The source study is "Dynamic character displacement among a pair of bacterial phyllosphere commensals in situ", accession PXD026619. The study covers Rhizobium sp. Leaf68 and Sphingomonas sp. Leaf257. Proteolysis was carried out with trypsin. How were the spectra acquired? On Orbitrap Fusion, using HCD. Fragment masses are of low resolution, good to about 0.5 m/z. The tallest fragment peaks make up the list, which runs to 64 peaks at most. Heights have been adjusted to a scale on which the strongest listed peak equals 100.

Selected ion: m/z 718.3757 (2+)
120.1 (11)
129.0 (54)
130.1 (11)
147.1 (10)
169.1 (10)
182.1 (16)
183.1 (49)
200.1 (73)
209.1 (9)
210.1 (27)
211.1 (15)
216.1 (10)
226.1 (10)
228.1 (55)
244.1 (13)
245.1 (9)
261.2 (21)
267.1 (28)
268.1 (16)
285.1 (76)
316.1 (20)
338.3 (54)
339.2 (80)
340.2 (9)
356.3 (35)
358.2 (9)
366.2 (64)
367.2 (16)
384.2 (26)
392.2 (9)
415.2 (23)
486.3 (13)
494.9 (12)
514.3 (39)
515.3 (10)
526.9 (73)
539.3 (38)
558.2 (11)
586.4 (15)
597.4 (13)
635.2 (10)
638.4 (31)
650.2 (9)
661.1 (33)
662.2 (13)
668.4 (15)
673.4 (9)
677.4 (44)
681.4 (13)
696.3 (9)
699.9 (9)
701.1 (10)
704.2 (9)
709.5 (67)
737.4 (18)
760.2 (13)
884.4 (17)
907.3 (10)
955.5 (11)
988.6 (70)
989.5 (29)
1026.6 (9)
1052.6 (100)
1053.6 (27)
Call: QVGVPAM(+15.99)VVFMNK (near certain)
Formula: C64H106N16O17S2; Calculated monoisotopic mass: 1434.7363 Da; Bonds covered: 11 of 12; From protein: Elongation factor Tu (tuf, A0A147J9N6); Precursor neutral mass: 1434.737 Da; Order taken from the database: Q1-V2
Peak assignments: 120.1 imm. F, 147.1 y1, 200.1 a2, 210.1 b2-H2O, 228.1 b2, 261.2 y2, 267.1 b3-H2O, 285.1 b3, 356.3 a4, 366.2 b4-H2O, 384.2 b4, 392.2 y3, 526.9 y9²⁺, 539.3 y4, 638.4 y5, 681.4 b7-H2O, 709.5 prec-H2O²⁺, 737.4 y6, 884.4 y7, 955.5 y8, 1026.6 b10-H2O, 1052.6 y9, 1053.6 y9 13C